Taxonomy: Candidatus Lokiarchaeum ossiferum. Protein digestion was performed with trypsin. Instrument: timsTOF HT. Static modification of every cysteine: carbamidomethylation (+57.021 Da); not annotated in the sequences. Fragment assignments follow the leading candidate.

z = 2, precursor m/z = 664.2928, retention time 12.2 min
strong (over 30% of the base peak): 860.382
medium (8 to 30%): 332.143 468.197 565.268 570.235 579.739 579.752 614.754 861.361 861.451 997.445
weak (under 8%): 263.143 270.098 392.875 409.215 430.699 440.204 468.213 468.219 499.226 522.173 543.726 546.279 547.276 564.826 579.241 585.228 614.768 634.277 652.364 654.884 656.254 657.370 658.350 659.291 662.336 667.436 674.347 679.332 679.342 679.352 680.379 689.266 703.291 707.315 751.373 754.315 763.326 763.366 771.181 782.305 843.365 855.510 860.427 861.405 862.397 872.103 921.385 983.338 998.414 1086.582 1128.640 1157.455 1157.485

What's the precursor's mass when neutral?
Mass (neutral) 1326.571 Da, computed as (m/z − 1.00728) × 2.

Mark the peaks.
- y3 +YAR, 409.215
- y4 +H, 546.279
- y6 +GC, 763.326
- y7 +P, 860.382
- y7(2+), 430.699
- y8 +H, 997.445
- y8(2+), 499.226
- y9 +C, 1157.485
- y9(2+), 579.241
- y10(2+) +A, 614.754
- b4, 468.197
- b7 +PGC, 782.305
- y7-17, 843.365
- a4, 440.204
- a7, 754.315

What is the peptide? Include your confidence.
VACHPGCHYAR (99%)